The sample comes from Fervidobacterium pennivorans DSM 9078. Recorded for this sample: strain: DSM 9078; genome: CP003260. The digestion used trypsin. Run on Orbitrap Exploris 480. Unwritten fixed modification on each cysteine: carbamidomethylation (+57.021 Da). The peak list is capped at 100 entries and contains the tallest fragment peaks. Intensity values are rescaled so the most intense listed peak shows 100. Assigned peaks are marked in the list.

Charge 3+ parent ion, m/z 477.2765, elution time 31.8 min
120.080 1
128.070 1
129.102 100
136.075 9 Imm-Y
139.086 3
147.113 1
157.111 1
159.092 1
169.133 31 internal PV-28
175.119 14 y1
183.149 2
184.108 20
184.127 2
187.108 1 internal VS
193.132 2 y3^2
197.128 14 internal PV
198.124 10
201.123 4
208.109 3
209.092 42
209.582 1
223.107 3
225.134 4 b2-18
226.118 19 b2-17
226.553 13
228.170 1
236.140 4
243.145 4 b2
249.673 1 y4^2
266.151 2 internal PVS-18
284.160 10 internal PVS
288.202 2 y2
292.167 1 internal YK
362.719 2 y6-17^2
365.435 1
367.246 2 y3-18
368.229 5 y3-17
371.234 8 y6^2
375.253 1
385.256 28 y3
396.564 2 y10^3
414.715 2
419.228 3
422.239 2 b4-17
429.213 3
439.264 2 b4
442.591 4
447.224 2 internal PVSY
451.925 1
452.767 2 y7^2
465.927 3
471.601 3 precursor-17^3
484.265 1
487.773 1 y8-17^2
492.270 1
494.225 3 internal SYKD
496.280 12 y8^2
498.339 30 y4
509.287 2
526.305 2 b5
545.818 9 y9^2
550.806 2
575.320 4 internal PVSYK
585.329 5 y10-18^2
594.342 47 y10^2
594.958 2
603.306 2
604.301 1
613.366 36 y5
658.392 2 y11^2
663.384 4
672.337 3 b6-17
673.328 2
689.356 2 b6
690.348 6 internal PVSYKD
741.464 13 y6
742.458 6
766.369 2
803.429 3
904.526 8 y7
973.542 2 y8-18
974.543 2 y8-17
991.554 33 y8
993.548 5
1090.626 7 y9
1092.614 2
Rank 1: NKPVSYKDLPIR
Assignment confidence: 99%
Alternative assignments: none in contention
Modifications: none | Monoisotopic mass: 1428.8089 Da | Matched intensity: 60% | Bonds covered: 11 of 11 | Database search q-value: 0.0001 | Protein's organism: Fervidobacterium pennivorans